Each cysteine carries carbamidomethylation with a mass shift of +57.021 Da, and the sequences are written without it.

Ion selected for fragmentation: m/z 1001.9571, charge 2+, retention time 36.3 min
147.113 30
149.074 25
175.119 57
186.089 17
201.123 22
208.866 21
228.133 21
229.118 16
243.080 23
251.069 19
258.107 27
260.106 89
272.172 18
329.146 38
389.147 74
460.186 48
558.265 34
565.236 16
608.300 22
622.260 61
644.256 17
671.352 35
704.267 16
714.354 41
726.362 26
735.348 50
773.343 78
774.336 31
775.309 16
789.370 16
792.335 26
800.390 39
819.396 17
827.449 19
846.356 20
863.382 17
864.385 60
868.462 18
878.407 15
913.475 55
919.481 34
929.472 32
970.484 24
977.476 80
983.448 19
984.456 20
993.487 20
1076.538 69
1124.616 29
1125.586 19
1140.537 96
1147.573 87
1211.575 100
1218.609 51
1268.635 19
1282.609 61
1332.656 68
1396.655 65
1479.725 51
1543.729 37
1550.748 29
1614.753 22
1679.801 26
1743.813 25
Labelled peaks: [(175.119, "y1"), (186.089, "int. NA"), (228.133, "int. LGG"), (243.080, "b2-NH3"), (258.107, "int. QE"), (260.106, "b2"), (329.146, "int. QEA"), (389.147, "b3"), (460.186, "b4"), (558.265, "y6-CH4SO"), (565.236, "y5"), (622.260, "y6"), (671.352, "y7-CH4SO"), (704.267, "b6-NH3"), (735.348, "y7"), (774.336, "b7-H2O"), (775.309, "b7-NH3"), (792.335, "b7"), (800.390, "y8-CH4SO"), (846.356, "b8-NH3"), (863.382, "b8"), (864.385, "y8"), (913.475, "y9-CH4SO"), (977.476, "y9"), (1076.538, "y10-CH4SO"), (1140.537, "y10"), (1147.573, "y11-CH4SO"), (1211.575, "y11"), (1218.609, "y12-CH4SO"), (1282.609, "y12"), (1332.656, "y13-CH4SO"), (1396.655, "y13"), (1479.725, "y14-CH4SO"), (1543.729, "y14"), (1614.753, "y15"), (1679.801, "y16-CH4SO"), (1743.813, "y16")]
Interpretation: MQEAFNAAYLELGGM(ox)GER
Confidence: 0.99
Elemental formula: C85H131N23O29S2 | Monoisotopic mass: 2001.8924 Da | Explained intensity: 72% | Bond coverage: 13 of 17 | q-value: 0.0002 | Measured neutral mass: 2001.900 Da | Residues whose order the peaks leave open: M1-Q2, G14-E17

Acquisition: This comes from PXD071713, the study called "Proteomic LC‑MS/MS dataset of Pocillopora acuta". The sample was taken from Pocillopora acuta. Experimental condition: material: whole larvae (pool of 10); time: planula larva. The proteins had been digested by trypsin. Spectra from Q Exactive HF, fragmentation method HCD.